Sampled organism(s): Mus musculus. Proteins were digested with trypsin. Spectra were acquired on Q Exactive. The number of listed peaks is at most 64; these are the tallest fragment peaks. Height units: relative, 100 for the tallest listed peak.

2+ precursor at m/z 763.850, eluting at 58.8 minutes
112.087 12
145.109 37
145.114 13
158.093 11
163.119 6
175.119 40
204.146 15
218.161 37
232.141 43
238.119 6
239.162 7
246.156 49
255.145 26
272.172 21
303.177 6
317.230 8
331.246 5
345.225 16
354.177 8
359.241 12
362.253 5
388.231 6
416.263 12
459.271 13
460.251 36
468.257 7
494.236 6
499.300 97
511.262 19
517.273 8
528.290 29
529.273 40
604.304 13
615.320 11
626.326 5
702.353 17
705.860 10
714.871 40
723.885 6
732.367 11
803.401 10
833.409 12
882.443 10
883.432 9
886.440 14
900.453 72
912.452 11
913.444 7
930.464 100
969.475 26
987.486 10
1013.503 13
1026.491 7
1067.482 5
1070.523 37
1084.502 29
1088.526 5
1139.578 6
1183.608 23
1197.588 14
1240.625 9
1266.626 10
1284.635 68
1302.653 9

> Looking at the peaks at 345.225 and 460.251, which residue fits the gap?
Observed difference: 115.026. Matching residue: aspartate (D). Residue mass: 115.027.

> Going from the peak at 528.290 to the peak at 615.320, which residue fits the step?
Observed 87.030, residue mass 87.032, matched to serine (S).

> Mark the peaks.
immonium R-NH3 (112.087), whole tag (145.109), y1-NH3 (158.093), y1 (175.119), a1 (204.146), b1 (232.141), y2 (246.156), y3 (303.177), a2 (317.230), b2 (345.225), internal PGAGA (354.177), b3 (460.251), y6-NH3 (511.262), y6 (528.290), b4-H3PO4 (529.273), y7 (615.320), b5-H3PO4 (626.326), y8 (702.353), prec-H3PO4++ (714.871), y9 (803.401), y10-H2O (882.443), y10-NH3 (883.432), y10 (900.453), y11-H3PO4 (969.475), y12-H3PO4 (1084.502), y13-H3PO4 (1197.588)

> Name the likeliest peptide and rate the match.
#1 (itraq4)-SLDS(ph)PTSSPGAGAR | 0.99

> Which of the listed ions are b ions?
b1, b2 and b3.

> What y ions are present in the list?
y1, y2, y3, y6, y7, y8, y9 and y10.

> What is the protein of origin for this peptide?
GEM-interacting protein (Gmip, Q6PGG2), residues 433 to 446.